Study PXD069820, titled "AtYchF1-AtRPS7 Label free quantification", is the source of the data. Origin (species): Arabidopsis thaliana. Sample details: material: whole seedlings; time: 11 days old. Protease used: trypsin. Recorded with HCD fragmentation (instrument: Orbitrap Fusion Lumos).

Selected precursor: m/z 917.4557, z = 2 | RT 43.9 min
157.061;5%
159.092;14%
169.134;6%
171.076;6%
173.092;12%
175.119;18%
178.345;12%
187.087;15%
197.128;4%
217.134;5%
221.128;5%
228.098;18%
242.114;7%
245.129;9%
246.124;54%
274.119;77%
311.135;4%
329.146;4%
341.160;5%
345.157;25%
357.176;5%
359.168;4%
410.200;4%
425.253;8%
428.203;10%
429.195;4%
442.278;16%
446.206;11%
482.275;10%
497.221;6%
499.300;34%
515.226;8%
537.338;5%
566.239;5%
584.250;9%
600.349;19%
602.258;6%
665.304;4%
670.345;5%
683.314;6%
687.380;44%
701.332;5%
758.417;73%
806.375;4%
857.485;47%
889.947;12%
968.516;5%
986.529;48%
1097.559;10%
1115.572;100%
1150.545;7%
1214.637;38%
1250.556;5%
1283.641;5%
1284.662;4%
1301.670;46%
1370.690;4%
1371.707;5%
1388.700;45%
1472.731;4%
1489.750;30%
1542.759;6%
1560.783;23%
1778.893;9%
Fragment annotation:
1115.572  y11
274.119  b2
758.417  y8
246.124  a2
986.529  y10
857.485  y9
1301.670  y13
1388.700  y14
687.380  y7
1214.637  y12
499.300  y5
1489.750  y15
345.157  b3
1560.783  y16
600.349  y6
175.119  y1
442.278  y4
159.092  imm(W)
173.092  internal-AT
446.206  b4
1097.559  y11-H2O
482.275  y5-NH3
515.226  b5-H2O
425.253  y4-NH3
602.258  b6-H2O
968.516  y10-H2O
701.332  b7-H2O
1370.690  y14-H2O
1472.731  y15-NH3
Interpretation: SWATSSVEEVASTGPGIR
Estimated confidence: 99%
Formula: C78H124N22O29
Calculated monoisotopic mass: 1832.8905 Da
Precursor error: +3.5 ppm
Cleavages seen: 14 of 17
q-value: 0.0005
Order not fixed by the main ion series: S1-W2, P15-I17